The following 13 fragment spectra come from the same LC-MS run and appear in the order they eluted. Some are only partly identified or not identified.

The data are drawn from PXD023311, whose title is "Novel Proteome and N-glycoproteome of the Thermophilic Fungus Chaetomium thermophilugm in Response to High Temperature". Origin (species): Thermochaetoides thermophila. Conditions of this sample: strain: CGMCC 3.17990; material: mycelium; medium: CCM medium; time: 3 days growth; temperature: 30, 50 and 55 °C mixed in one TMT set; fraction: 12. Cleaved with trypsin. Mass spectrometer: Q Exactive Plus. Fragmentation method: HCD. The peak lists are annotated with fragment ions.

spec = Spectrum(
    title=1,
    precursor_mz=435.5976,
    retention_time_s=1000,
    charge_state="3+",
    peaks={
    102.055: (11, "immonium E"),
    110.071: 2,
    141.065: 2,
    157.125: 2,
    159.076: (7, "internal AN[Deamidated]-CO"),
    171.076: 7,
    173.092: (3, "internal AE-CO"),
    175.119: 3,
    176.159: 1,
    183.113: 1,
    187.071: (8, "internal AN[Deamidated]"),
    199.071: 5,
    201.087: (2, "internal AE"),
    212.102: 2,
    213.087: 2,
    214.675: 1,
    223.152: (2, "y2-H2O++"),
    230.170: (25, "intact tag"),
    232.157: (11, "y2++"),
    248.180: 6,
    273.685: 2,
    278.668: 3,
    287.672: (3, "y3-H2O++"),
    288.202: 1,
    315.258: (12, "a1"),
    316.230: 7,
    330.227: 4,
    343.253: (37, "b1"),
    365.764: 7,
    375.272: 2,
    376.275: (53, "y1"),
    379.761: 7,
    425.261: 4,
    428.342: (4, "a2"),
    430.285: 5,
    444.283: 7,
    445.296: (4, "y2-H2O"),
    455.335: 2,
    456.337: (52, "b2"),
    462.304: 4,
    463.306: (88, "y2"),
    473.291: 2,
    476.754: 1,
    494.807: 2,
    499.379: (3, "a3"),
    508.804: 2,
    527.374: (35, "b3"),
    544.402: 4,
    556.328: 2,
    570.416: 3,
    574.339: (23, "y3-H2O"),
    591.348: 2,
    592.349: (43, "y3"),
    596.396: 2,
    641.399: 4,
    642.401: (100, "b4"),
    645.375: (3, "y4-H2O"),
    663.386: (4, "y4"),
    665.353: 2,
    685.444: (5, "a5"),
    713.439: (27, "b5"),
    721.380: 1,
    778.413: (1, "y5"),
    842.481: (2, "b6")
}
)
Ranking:
  [TMT6plex]-IIAN[Deamidated]AESK[TMT6plex], probability 99%
Chemical formula: C52[13C]8H103N11[15N]2O18
Precursor mass error: -3.3 ppm
Share of listed intensity explained: 83%
Backbone bonds with an ion: 7 of 7
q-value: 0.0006
Order not shown by the fragments: none

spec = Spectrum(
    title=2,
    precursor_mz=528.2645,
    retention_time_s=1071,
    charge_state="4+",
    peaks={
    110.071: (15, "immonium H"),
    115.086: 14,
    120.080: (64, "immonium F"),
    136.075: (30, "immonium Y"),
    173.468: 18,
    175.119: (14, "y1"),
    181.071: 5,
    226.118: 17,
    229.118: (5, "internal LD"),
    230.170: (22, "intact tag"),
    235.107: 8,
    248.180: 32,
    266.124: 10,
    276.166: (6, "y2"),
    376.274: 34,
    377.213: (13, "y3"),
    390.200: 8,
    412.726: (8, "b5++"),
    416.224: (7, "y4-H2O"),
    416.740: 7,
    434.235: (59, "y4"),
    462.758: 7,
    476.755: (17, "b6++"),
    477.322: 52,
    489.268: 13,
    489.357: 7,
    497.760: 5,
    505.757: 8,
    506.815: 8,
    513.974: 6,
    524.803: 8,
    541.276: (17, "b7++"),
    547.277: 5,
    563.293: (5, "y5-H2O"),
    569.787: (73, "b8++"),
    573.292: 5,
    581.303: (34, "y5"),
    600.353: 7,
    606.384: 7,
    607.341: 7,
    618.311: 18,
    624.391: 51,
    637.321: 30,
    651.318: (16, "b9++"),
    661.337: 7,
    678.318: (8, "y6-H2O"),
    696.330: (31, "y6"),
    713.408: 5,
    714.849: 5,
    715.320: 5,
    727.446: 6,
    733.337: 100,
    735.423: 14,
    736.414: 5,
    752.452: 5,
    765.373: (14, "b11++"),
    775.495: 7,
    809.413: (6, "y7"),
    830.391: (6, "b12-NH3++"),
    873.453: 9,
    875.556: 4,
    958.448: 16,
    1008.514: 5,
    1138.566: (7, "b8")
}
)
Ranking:
  [TMT6plex]-AH[Carbamidomethyl]ESLQEGYLDFGTTR, probability 55%
  [TMT6plex]-AHE[Carbamidomethyl]SLQEGYLDFGTTR, probability 15%
Same sequence; the site is what is uncertain.

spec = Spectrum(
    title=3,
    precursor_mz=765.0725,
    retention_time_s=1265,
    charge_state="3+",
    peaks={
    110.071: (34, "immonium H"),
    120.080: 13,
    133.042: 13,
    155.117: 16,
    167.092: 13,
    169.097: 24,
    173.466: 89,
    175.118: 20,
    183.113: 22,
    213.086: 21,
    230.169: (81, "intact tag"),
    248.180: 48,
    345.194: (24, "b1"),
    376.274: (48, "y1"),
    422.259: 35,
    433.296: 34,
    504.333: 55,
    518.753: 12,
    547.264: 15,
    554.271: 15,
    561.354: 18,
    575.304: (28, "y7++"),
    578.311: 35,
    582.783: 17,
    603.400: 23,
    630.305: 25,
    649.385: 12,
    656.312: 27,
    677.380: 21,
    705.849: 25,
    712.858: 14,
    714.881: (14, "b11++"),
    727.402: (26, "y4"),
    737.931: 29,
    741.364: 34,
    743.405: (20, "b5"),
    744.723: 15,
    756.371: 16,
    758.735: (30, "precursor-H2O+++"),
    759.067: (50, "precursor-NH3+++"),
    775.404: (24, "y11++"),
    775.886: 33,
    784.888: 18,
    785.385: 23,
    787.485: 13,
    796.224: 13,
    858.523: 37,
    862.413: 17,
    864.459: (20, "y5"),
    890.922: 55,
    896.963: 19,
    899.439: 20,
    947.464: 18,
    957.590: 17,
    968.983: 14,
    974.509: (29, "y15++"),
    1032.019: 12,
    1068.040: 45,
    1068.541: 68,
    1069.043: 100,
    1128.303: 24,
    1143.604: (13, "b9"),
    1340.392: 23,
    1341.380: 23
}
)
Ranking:
  [TMT6plex]-DGVIEATIDREHGYMK[TMT6plex] via the M+1 peak, probability 65%

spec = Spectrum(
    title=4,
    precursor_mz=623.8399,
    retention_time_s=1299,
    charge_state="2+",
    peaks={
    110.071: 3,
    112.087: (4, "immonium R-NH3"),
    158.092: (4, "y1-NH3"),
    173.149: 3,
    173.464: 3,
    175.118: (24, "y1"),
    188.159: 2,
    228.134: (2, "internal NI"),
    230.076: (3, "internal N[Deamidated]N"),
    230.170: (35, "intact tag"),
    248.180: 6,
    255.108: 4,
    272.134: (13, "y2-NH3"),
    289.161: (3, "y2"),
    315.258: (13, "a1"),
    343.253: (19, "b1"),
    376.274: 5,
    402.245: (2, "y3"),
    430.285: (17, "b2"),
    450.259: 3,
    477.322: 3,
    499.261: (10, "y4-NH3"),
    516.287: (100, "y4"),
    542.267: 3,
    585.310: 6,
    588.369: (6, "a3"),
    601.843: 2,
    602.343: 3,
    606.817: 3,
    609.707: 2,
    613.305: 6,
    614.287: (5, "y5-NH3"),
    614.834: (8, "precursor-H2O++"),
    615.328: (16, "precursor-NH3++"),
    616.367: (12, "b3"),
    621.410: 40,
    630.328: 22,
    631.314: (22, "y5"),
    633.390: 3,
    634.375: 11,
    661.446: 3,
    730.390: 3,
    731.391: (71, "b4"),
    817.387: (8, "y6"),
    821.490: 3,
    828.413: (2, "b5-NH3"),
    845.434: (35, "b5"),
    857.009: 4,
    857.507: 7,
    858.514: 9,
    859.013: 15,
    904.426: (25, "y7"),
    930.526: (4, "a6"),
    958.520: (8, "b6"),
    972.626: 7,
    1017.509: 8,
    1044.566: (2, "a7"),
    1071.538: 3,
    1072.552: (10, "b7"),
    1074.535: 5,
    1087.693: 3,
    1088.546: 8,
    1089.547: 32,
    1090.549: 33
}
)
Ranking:
  [TMT6plex]-LSWN[Deamidated]NINR, probability 99%
Chemical formula: C52[13C]4H88N15[15N]O16
Precursor mass error: -1.3 ppm
Share of listed intensity explained: 64%
Backbone bonds with an ion: 7 of 7
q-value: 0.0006
Order not shown by the fragments: none

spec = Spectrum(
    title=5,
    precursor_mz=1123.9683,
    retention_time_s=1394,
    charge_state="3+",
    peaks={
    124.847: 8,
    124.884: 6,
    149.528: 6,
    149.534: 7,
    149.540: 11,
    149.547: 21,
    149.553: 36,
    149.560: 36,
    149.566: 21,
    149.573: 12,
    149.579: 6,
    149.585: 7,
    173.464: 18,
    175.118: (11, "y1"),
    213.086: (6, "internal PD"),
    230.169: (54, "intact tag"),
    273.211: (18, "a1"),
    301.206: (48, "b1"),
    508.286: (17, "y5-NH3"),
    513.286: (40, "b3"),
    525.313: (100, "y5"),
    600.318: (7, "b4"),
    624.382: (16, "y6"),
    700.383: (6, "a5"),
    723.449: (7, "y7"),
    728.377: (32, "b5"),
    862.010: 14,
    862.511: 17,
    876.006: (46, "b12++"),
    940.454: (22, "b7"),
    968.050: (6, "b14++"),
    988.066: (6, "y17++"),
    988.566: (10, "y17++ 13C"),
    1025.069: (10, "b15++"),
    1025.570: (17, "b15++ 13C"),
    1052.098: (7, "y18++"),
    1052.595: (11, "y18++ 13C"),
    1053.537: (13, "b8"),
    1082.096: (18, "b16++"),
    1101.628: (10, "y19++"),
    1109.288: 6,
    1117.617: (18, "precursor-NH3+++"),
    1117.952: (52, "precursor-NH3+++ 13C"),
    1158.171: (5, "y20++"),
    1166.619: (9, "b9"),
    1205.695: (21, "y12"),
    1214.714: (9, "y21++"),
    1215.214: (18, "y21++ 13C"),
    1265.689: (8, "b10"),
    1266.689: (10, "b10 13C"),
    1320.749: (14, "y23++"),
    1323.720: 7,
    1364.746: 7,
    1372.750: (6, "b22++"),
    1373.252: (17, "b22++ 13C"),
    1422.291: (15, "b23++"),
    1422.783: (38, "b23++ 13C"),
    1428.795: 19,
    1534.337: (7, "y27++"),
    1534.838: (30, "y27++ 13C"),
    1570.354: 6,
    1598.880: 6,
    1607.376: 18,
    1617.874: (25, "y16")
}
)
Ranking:
  [TMT6plex]-APDSQPDLIVQK[TMT6plex]PSNNPTGNIVVPPGVR via the M+2 peak, probability 99%
Chemical formula: C143[13C]8H249N39[15N]2O45
Share of listed intensity explained: 74%
Backbone bonds with an ion: 17 of 27
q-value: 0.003
Order not shown by the fragments: P2-D3, P6-D7, P13-S14, P17-I21, P24-V27

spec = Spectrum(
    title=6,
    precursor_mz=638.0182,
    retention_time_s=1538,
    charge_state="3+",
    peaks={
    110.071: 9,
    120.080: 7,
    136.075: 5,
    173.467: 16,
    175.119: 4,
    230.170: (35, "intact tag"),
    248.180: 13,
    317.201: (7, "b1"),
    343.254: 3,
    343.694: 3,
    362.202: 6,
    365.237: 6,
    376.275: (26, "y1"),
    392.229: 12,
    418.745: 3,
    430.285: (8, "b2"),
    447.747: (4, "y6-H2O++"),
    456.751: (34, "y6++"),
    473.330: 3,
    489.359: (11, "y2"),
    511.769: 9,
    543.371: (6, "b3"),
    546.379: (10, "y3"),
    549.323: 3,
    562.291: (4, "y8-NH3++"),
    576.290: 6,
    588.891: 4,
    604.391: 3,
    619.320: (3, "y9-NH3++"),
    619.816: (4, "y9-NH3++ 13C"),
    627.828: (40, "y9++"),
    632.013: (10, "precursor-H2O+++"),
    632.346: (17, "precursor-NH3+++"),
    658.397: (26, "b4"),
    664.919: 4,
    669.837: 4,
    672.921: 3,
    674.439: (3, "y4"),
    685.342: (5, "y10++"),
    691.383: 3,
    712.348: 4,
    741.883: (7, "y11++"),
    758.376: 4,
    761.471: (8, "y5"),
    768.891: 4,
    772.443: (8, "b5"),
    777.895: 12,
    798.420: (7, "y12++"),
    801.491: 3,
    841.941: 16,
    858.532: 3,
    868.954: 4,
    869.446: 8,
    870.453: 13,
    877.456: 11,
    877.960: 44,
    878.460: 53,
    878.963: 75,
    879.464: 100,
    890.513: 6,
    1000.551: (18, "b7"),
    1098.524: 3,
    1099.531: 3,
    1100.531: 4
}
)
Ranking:
  [TMT6plex]-SLIDNIDESQGLK[TMT6plex], carrying a sodium ion in place of a proton (+21.982 Da) at an undetermined site, probability 90%

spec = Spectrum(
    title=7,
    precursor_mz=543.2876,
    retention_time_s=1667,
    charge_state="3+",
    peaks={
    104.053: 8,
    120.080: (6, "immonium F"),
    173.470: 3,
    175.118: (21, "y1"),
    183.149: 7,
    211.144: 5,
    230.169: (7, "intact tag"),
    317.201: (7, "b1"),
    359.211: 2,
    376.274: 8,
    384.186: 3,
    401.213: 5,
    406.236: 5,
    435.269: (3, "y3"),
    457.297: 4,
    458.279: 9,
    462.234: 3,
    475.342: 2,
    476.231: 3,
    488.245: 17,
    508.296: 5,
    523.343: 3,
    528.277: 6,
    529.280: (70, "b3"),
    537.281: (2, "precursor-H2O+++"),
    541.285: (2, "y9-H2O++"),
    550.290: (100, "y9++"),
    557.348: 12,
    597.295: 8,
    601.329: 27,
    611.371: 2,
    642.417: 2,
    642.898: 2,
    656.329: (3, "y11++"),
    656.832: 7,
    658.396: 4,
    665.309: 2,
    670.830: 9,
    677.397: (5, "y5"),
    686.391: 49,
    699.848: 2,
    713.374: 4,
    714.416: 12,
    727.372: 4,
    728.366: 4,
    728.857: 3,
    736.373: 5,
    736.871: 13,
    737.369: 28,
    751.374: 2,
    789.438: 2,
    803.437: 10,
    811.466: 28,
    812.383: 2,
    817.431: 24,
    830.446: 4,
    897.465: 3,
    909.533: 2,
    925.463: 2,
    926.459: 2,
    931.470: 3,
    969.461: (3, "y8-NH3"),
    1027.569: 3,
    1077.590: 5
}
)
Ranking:
  [TMT6plex]-SPDLGTEIEFIR + a sodium ion in place of a proton (+21.982 Da) (site open), probability 35%

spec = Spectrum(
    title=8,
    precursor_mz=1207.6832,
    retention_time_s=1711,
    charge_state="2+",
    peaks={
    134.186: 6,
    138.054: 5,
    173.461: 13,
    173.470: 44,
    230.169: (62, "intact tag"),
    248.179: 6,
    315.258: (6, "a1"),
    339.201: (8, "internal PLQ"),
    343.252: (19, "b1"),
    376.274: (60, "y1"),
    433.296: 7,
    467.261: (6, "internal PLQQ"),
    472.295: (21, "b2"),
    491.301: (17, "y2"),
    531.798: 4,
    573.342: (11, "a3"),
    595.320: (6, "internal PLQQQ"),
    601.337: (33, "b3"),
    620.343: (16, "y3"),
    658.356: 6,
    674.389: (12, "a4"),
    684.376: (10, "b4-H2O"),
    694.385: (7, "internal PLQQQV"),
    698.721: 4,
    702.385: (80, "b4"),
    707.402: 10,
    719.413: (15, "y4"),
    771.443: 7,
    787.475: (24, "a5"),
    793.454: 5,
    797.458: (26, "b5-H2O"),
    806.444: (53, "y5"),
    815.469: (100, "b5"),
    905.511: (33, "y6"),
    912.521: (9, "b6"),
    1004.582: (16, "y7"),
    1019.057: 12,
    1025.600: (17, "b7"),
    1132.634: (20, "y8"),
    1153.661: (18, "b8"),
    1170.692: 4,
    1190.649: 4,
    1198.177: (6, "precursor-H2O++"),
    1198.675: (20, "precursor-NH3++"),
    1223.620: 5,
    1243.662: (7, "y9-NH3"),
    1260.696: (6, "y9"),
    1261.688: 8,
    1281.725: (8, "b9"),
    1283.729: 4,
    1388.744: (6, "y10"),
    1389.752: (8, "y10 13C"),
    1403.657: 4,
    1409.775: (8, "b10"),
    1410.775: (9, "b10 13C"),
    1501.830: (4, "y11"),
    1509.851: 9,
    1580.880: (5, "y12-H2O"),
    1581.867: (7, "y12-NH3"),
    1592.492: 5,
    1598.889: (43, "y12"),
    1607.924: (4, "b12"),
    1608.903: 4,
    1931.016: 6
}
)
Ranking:
  [TMT6plex]-LEETLPLQQQVVSVEDK[TMT6plex] via the M+1 peak, probability 99%
Chemical formula: C101[13C]8H183N23[15N]2O35
Share of listed intensity explained: 82%
Backbone bonds with an ion: 16 of 16
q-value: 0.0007
Order not shown by the fragments: none

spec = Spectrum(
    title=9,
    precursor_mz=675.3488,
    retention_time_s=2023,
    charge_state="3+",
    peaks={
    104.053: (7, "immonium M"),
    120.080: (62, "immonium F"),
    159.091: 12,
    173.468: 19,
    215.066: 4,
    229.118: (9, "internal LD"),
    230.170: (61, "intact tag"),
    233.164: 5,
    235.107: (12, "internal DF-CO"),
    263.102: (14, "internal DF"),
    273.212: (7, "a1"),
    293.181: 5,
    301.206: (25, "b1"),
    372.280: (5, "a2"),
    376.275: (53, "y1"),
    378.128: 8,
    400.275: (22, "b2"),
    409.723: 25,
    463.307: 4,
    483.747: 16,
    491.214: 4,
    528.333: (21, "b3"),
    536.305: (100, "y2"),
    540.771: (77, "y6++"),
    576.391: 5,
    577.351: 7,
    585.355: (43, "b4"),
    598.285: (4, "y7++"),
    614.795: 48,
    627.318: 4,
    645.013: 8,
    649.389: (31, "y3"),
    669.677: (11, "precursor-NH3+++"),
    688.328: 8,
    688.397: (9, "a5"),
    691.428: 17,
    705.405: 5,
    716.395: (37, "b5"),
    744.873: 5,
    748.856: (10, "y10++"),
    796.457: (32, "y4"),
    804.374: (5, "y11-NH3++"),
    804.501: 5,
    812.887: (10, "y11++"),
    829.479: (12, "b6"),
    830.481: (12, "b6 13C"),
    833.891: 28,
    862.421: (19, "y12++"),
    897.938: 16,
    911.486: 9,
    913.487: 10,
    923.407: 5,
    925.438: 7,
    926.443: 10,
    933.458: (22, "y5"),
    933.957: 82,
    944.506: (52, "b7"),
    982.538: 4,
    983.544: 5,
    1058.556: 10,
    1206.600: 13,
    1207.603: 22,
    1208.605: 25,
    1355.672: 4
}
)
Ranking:
  [TMT6plex]-AVQGMLDFDFIC[Carbamidomethyl]K[TMT6plex] with a sodium ion in place of a proton (+21.982 Da) (unlocalised), probability 90%

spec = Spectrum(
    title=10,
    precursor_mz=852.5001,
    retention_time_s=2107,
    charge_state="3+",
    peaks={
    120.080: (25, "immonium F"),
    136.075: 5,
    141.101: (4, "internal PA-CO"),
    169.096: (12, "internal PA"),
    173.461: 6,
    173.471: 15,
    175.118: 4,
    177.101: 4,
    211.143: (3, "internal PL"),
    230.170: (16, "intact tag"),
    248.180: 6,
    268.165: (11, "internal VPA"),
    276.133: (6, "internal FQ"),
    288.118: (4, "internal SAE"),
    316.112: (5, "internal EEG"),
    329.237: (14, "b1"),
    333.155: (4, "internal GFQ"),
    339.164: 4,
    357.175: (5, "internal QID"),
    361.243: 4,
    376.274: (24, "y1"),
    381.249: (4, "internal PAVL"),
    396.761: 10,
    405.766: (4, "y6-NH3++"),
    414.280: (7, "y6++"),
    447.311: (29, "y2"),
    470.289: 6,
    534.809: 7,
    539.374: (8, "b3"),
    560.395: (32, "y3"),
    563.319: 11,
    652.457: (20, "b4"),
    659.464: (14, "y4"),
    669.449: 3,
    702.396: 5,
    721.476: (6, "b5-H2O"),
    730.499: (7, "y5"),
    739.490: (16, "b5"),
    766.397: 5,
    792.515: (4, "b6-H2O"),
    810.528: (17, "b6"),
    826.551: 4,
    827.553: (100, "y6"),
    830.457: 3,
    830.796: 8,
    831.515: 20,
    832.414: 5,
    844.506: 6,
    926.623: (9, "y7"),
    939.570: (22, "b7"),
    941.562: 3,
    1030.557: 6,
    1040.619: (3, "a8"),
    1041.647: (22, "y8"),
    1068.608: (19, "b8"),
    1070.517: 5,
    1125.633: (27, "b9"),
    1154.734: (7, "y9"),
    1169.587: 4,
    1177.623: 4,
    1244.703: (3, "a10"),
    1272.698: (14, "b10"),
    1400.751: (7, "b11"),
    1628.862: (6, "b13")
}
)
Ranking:
  [TMT6plex]-VPLLSAEEGFQIDVPAVLAK[TMT6plex] via the M+1 peak, probability 99%
Chemical formula: C113[13C]8H198N24[15N]2O33
Share of listed intensity explained: 77%
Backbone bonds with an ion: 18 of 19
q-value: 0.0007
Order not shown by the fragments: P2-L3

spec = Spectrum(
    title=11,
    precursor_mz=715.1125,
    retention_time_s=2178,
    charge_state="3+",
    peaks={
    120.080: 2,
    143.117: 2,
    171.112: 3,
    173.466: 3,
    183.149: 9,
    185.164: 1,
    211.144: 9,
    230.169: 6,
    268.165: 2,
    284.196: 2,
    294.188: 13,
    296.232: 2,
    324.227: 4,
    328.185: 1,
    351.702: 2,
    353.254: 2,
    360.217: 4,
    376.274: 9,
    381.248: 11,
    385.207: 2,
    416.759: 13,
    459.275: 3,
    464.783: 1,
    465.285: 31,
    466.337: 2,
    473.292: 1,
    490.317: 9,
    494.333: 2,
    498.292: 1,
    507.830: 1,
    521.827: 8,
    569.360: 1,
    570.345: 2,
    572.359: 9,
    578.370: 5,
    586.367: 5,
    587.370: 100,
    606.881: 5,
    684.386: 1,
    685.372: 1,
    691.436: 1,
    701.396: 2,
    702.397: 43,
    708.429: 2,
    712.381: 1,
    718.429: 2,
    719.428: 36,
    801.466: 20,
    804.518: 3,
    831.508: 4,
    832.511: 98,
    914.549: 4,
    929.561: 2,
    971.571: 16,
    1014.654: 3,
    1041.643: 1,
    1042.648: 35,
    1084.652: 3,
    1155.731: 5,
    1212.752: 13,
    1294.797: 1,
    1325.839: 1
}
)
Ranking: none found

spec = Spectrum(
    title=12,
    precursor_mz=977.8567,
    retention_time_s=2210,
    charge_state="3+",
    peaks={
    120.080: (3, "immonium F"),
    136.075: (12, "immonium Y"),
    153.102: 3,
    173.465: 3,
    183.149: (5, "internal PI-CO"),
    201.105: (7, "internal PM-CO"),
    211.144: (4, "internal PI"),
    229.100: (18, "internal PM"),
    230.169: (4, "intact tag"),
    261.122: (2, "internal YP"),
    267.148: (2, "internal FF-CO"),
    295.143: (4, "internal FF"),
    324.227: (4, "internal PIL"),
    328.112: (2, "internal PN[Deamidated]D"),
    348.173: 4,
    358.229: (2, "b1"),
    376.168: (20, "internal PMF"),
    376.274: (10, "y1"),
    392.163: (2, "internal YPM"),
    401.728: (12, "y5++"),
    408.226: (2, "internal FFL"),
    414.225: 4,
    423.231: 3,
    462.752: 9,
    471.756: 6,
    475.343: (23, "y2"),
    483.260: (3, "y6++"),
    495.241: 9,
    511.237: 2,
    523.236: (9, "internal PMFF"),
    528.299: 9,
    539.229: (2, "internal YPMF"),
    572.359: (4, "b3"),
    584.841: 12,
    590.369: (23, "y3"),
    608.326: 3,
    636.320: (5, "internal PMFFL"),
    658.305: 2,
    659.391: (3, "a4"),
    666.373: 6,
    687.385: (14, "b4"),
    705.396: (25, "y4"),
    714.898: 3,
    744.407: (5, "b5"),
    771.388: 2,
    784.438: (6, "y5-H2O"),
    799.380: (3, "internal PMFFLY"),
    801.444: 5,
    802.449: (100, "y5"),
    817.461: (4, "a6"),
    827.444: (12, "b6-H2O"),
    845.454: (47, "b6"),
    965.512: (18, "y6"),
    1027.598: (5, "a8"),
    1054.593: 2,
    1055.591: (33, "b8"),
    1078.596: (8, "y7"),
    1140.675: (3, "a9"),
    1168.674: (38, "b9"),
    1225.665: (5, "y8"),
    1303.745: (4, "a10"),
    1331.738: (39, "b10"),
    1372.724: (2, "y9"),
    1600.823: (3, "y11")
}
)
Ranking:
  [TMT6plex]-QTLDGTPILYPMFFLYPN[Deamidated]DVK[TMT6plex], probability 99%
Chemical formula: C134[13C]8H213N25[15N]2O37S
Precursor mass error: -2.1 ppm
Share of listed intensity explained: 86%
Backbone bonds with an ion: 17 of 20
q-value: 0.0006
Order not shown by the fragments: T2-L3, P7-I8, P11-M12

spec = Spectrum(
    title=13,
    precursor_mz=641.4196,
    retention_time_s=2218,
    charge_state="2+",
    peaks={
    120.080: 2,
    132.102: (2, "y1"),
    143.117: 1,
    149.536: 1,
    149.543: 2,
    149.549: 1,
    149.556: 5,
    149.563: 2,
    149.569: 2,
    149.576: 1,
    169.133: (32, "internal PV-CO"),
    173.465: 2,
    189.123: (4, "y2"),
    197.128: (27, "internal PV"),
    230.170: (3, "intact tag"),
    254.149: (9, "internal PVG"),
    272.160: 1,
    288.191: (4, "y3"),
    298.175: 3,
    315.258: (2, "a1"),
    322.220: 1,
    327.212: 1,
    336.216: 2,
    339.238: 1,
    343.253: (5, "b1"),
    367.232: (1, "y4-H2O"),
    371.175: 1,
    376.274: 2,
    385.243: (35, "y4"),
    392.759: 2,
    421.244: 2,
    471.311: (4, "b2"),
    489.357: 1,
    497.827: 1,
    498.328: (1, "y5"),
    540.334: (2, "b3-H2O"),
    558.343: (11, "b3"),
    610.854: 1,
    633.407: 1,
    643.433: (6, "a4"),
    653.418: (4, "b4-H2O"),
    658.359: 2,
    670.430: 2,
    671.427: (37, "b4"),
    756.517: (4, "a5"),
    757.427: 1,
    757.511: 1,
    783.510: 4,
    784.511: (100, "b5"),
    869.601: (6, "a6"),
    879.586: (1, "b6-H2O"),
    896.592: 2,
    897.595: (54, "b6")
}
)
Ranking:
  [TMT6plex]-IQSILIPVGL, probability 99%
Chemical formula: C58[13C]4H109N12[15N]O15
Precursor mass error: -1.9 ppm
Share of listed intensity explained: 87%
Backbone bonds with an ion: 9 of 9
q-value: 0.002
Peptide ends: one end was not made by the enzyme
Order not shown by the fragments: none